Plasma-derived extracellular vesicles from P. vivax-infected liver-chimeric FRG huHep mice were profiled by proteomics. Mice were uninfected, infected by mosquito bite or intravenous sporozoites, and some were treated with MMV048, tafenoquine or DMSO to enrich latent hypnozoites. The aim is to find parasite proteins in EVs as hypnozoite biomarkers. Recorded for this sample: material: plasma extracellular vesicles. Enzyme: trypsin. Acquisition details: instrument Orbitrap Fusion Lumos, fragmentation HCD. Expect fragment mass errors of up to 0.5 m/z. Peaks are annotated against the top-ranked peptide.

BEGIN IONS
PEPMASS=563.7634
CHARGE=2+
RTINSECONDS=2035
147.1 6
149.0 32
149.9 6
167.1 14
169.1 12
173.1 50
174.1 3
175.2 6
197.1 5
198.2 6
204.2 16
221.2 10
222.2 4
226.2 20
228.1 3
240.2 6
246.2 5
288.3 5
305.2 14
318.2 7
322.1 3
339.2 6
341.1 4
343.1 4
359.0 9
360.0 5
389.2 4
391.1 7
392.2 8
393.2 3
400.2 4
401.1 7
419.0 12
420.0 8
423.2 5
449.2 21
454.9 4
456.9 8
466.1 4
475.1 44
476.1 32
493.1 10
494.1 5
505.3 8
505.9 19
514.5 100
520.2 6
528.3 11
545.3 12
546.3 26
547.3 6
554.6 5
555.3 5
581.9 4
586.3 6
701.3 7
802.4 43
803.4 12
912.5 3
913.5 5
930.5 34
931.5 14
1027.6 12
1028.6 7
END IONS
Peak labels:
y1 +R: 175.2
y2 +F: 322.1
y3 +T: 423.2
y4 +M[+31.9898]: 586.3
y5 +D: 701.3
y6 +T: 802.4
y7 +Q: 930.5
y8 +P: 1027.6
y8^2: 514.5
b2 +VP: 197.1
y2-NH3: 305.2
y7-H2O: 912.5
y7-NH3: 913.5
y7-H2O^2: 456.9
a2: 169.1
y6 M+1: 803.4
y7 M+1: 931.5
y8 M+1: 1028.6
Proposed sequence: VPQTDM[+31.9898]TFR (90%)
Modifications: dioxidation on M6; Theoretical neutral mass: 1125.5125 Da; Precursor error: -0.2 ppm; Backbone bonds with an ion: 8 of 8; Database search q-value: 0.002; Order not shown by the fragments: none